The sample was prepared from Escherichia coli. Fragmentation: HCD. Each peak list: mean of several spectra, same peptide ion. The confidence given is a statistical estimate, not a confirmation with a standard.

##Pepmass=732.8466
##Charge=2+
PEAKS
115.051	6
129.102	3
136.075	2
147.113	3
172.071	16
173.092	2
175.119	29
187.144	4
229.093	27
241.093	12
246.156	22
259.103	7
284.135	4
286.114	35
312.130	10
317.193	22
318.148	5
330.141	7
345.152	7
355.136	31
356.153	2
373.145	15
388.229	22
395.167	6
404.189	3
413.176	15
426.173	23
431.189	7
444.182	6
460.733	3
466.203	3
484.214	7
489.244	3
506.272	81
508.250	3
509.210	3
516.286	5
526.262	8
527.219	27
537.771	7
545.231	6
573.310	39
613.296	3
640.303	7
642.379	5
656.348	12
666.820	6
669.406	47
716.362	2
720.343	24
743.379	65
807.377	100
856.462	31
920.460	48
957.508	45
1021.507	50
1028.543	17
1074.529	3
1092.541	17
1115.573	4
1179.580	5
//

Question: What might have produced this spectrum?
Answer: (+43.01)-AGGGSATLSM(+15.99)GQAAAR (prob. 0.99)

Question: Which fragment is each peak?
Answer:
y8	807.377
y8-CH4SO	743.379
y10	1021.507
y9	920.460
y10-CH4SO	957.508
y6	573.310
b4	286.114
y9-CH4SO	856.462
b5-H2O	355.136
y1	175.119
b7-H2O	527.219
b3	229.093
y7	720.343
b6-H2O	426.173
y2	246.156
y3	317.193
y4	388.229
y11	1092.541
y11-CH4SO	1028.543
b2	172.071
b5	373.145
y7-CH4SO	656.348
b8-H2O	640.303
a5	345.152
y11-H2O^2	537.771
internal-GGGS	259.103
b7	545.231
b1	115.051
b6	444.182
y15-H2O^2	666.820
y5	516.286
y12	1179.580
y12-CH4SO	1115.573
y8^2	404.189
y9^2	460.733
y11-H2O	1074.529
internal-AT	173.092

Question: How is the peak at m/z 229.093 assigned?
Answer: The signal at m/z 229.093 is annotated b3: the first 3 residues (AGG), charge 1+.